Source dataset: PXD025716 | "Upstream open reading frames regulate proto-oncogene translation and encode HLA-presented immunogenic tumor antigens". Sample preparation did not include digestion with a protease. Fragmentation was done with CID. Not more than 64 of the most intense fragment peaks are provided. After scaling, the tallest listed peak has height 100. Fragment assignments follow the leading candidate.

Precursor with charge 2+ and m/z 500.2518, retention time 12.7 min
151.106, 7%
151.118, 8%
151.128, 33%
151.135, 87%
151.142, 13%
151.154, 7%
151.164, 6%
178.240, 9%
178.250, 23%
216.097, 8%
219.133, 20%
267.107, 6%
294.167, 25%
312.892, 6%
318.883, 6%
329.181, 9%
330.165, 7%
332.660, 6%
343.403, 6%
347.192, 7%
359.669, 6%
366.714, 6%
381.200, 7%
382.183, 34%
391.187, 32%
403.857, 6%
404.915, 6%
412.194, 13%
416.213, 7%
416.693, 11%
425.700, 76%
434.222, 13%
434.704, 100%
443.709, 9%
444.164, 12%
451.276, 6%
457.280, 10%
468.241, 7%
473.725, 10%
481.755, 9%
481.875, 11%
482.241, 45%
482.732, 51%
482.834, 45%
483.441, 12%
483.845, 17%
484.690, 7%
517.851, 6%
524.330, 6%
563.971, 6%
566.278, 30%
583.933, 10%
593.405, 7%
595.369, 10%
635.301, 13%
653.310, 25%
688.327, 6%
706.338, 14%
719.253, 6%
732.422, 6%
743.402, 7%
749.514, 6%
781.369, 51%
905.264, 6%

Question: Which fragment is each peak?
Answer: 434.704 = b8++, 425.700 = b8-H2O++, 781.369 = b7, 382.183 = b7-H2O++, 391.187 = b7++, 566.278 = b5, 653.310 = b6, 294.167 = b2, 219.133 = y2, 706.338 = y7, 434.222 = y4, 635.301 = b6-H2O, 329.181 = y3-H2O, 216.097 = internal SQ, 381.200 = b3, 416.213 = y4-H2O, 347.192 = y3, 330.165 = y3-NH3, 688.327 = y7-H2O

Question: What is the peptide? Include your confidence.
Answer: RHSNASQSL
ID confidence: 99%

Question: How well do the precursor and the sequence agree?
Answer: Theoretical m/z 500.2520; mass error -0.3 ppm.